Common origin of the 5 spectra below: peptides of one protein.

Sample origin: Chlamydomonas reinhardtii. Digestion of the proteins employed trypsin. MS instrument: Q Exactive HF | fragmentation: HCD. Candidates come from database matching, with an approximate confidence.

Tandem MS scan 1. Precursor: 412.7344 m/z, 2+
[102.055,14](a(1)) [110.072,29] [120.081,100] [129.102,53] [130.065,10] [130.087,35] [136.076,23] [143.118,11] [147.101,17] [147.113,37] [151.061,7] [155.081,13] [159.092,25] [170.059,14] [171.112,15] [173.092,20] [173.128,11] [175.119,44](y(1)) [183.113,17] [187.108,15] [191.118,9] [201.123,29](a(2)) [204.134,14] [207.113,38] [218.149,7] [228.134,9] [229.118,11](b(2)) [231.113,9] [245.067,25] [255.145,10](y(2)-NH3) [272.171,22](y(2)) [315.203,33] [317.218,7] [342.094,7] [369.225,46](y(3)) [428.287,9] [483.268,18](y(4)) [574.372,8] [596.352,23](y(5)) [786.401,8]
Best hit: EVLNPPR
Assignment confidence: firm, 99%

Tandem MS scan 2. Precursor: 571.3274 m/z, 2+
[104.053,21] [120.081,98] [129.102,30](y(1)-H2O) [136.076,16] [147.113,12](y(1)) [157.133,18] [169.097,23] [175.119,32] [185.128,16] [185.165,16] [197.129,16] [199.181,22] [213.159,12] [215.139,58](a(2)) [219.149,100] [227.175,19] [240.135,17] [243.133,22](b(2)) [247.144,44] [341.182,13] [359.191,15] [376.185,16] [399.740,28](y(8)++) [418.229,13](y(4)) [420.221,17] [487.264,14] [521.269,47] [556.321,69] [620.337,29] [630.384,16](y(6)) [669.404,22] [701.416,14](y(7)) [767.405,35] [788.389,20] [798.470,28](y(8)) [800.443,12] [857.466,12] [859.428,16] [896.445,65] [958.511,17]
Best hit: ELTPALVAAEK
Assignment confidence: firm, 99%
Further peaks fit a co-eluting peptide: FVEFVTGTSR (2+, m/z 571.80): 175.119 y(1), 247.144 b(2), 376.185 b(3), 420.221 y(4), 521.269 y(5), 620.337 y(6), 767.405 y(7), 896.445 y(8)

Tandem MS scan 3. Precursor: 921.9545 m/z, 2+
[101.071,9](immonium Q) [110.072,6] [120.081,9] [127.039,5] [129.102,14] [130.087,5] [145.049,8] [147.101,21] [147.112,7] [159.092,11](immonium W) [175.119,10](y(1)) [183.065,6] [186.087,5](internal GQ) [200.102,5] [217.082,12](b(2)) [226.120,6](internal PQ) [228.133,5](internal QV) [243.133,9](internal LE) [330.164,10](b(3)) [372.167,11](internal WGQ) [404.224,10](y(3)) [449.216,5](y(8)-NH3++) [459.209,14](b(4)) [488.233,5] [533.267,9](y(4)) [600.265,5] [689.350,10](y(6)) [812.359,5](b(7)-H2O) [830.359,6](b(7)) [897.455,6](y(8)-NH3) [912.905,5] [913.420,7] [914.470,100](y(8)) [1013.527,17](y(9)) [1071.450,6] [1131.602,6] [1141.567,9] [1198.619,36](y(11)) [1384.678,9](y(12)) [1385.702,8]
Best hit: TDLEWGQVPQGVEQTR
Assignment confidence: firm, 99%

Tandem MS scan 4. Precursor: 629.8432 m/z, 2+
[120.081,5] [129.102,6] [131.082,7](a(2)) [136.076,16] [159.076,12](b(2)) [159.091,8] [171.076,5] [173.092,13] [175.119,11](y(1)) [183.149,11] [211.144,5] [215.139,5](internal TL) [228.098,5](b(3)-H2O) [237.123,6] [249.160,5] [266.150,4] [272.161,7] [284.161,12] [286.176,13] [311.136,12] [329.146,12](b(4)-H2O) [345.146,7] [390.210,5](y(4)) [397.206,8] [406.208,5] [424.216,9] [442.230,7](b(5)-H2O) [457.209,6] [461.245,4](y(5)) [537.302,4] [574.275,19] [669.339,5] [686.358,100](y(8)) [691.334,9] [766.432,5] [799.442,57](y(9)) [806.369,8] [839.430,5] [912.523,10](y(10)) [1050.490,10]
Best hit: GTSTLLGPAAASGR
Assignment confidence: firm, 99%

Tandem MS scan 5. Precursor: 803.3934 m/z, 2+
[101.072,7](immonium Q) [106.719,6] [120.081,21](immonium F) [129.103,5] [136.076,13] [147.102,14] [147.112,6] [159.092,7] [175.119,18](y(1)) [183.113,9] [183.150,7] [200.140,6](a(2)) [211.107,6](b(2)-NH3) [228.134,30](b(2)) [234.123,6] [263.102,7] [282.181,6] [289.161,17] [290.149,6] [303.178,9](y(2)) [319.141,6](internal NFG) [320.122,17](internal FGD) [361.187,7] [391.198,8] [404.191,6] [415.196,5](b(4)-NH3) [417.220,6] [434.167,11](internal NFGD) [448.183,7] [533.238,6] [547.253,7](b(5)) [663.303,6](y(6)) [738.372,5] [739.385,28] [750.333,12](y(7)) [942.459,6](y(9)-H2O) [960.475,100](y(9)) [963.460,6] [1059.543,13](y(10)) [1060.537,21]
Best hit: INFGDVPLSGSSEQR
Assignment confidence: good, 90%

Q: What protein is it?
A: Deleted in lung and esophageal cancer protein 1 Ig-like domain-containing protein (CHLRE_06g296850v5, A0A2K3DQM4).